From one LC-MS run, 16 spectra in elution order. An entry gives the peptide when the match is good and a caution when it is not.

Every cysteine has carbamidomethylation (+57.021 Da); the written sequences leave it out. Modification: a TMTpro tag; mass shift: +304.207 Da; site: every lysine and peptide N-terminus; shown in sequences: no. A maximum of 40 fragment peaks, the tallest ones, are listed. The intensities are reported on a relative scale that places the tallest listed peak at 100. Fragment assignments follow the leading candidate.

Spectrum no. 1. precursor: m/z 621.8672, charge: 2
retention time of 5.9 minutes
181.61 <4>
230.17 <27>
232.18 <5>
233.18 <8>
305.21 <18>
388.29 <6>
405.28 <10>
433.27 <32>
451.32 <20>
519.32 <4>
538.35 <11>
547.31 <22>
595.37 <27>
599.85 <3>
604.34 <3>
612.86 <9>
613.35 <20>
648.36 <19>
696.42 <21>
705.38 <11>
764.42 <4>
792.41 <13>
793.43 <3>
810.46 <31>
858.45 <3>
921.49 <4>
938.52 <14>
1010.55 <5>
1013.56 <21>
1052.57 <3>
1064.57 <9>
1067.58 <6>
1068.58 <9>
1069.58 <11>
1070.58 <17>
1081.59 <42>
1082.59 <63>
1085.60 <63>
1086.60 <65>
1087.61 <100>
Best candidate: unidentified

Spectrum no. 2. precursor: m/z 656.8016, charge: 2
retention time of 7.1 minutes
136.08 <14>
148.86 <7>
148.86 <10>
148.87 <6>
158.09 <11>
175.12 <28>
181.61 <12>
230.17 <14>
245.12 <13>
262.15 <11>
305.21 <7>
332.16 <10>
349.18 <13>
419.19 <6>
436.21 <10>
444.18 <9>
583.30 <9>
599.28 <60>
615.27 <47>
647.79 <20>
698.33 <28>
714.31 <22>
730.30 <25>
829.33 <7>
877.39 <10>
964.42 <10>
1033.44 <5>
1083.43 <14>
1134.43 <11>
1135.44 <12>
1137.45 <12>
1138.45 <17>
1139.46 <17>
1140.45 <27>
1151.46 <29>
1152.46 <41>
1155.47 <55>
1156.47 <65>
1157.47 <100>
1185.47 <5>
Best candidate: unknown

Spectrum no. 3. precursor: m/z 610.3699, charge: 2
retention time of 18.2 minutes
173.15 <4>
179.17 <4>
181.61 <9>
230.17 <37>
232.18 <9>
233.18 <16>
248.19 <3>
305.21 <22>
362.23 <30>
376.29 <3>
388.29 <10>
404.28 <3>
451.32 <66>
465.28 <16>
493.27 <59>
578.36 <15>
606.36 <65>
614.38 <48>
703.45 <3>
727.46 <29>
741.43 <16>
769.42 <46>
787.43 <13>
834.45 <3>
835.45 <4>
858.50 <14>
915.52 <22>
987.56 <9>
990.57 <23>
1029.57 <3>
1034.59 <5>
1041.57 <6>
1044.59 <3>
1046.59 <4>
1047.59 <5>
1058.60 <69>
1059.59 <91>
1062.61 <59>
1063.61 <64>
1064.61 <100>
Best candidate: no peptide assigned

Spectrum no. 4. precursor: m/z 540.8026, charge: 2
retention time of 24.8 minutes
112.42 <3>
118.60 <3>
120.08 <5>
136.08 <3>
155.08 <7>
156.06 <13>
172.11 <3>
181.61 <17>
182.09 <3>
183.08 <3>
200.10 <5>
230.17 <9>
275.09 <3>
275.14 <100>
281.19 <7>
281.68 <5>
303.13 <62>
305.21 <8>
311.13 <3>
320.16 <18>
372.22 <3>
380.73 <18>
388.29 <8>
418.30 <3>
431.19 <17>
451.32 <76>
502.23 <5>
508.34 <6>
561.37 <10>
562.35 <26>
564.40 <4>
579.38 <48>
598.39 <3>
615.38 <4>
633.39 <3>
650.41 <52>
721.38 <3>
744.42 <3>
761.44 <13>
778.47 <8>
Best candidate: unassigned

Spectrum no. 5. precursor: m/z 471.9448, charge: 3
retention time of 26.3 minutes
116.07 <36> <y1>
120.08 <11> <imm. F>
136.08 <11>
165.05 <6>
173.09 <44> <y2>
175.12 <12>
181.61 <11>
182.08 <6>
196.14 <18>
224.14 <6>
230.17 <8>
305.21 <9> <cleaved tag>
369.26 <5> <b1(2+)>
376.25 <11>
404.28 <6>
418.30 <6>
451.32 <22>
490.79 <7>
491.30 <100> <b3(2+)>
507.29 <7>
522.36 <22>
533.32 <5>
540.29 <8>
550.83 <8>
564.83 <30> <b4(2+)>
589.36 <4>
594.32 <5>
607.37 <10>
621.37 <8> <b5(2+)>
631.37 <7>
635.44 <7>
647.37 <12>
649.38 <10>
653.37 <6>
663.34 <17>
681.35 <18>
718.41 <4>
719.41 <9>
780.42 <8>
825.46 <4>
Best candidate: KEDFLGP [0.75]

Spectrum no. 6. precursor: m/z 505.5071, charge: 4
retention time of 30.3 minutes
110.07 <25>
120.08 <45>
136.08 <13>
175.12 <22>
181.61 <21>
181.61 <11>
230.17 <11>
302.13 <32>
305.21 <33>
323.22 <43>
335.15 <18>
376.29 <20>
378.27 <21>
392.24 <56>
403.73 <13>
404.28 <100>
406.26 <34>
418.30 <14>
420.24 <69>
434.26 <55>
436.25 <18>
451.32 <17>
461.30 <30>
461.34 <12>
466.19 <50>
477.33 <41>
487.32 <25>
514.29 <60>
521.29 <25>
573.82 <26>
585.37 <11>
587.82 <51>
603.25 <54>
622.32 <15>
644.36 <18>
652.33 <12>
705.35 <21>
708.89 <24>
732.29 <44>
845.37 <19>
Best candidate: unidentified

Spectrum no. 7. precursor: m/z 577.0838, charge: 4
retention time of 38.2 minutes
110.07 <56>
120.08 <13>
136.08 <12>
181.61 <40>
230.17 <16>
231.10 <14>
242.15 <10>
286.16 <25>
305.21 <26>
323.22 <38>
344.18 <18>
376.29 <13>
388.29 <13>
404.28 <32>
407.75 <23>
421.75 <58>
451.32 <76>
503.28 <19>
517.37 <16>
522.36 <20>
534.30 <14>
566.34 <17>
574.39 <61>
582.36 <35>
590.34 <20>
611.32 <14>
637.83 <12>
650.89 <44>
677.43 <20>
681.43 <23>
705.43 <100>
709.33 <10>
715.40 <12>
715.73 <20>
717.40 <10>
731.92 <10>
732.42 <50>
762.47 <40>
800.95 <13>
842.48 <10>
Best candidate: unassigned

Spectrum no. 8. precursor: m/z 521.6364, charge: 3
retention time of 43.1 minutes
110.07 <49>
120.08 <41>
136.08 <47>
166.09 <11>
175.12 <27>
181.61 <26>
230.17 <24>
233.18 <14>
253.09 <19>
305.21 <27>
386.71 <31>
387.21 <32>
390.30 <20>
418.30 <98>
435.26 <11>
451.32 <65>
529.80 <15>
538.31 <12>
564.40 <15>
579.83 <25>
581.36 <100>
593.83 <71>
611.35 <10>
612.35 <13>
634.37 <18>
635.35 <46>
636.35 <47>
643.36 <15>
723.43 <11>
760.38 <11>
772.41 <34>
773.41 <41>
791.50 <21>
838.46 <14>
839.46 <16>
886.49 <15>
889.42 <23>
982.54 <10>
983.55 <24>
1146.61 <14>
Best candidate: no peptide assigned

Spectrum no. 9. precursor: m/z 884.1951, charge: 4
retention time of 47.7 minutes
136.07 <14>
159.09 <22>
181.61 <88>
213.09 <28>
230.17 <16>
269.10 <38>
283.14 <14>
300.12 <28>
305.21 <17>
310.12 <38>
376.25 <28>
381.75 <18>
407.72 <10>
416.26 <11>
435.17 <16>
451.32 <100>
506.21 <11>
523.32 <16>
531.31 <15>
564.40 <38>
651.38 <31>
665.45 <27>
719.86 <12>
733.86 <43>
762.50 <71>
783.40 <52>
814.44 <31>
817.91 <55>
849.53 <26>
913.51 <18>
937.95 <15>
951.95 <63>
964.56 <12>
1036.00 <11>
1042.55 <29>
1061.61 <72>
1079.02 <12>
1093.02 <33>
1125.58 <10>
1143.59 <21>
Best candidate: none found

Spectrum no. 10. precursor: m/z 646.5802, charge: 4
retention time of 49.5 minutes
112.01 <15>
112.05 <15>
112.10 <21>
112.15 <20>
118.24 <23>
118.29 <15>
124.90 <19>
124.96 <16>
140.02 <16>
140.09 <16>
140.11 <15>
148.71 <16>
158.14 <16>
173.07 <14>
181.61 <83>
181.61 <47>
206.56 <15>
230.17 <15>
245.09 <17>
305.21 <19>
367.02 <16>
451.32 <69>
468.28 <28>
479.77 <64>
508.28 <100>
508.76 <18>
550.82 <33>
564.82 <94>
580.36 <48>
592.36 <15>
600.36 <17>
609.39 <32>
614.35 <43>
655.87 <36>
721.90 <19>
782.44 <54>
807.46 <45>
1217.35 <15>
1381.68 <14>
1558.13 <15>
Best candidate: unknown

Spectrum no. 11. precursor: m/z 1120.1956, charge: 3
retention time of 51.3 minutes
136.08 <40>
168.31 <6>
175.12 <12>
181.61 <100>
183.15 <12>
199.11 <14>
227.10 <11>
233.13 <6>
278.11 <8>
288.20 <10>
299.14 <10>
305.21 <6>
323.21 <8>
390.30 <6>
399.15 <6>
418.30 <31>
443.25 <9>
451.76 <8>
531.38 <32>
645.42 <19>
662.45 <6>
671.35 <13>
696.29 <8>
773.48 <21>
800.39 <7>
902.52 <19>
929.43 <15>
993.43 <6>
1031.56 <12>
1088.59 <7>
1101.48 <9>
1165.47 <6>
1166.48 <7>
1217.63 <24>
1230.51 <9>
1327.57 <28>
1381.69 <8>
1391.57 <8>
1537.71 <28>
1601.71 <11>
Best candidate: no peptide assigned
Some peaks fit a peptide that may have been co-isolated: LLNQEEGEYYNVPIPEGDEEGNM[+15.9949]ELR (3+), giving y1 (175.12) | y2 (288.20) | b2 (531.38) | b3 (645.42) | b4 (773.48) | b5 (902.52) | y8 (993.43) | b6 (1031.56) | b7 (1088.59) | y10 (1165.47) | b8 (1217.63) | y12 (1391.57) | y14 (1601.71)

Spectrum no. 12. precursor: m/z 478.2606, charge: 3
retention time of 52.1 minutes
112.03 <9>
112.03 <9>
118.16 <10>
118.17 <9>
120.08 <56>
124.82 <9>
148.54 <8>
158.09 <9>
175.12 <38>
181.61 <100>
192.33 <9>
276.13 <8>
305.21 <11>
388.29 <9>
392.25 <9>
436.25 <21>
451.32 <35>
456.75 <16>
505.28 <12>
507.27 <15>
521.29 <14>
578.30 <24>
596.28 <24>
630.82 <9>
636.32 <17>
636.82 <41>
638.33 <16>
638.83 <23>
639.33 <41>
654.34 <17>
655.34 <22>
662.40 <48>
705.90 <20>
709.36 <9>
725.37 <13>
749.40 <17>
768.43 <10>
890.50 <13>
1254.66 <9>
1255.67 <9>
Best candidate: none found

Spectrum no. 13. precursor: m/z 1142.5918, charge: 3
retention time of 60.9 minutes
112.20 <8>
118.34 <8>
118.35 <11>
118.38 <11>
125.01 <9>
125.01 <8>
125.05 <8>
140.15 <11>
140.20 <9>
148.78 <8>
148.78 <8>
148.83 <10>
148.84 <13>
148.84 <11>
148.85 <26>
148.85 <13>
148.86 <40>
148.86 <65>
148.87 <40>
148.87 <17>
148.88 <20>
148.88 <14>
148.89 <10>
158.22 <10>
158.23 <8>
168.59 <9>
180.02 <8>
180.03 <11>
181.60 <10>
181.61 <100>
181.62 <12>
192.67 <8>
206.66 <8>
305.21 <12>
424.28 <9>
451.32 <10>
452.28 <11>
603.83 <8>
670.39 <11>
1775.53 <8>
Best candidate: unassigned

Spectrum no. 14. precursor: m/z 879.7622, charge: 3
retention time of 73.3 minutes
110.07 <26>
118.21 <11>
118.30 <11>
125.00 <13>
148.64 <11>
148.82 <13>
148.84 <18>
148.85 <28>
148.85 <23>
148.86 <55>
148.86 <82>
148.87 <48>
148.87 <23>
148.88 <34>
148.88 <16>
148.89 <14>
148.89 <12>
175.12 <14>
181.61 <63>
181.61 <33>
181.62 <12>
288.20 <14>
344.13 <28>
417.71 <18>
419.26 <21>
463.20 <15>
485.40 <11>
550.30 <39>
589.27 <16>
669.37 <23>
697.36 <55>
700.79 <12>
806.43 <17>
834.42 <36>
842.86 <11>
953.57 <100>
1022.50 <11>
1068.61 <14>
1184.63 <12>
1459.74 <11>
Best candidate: unidentified

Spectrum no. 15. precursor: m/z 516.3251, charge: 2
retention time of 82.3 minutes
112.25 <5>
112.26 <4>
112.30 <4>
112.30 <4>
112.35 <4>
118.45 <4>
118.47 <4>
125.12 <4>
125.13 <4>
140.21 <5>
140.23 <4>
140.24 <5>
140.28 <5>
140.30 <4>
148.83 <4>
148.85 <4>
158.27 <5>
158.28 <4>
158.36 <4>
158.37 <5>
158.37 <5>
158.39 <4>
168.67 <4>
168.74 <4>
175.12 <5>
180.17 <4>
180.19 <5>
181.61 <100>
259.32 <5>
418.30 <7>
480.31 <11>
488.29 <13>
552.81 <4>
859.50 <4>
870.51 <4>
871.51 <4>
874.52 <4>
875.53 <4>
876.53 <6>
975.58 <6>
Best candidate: unidentified

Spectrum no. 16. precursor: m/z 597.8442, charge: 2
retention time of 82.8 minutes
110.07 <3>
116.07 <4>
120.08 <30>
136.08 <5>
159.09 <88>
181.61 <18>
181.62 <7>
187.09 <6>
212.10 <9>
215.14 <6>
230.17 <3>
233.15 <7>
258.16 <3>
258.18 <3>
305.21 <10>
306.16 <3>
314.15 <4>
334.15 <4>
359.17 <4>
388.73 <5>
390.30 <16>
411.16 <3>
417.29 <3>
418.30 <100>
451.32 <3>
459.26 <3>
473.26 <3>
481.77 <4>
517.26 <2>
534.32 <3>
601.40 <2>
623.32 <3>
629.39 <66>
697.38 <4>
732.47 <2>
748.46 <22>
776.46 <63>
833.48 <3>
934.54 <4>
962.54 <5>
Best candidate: no confident match

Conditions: The sample originates from Homo sapiens. Experimental condition: material: Merkel cell carcinoma cells. Protease for the digest: trypsin. Peptides were fragmented with HCD and the spectra were recorded on Orbitrap Eclipse.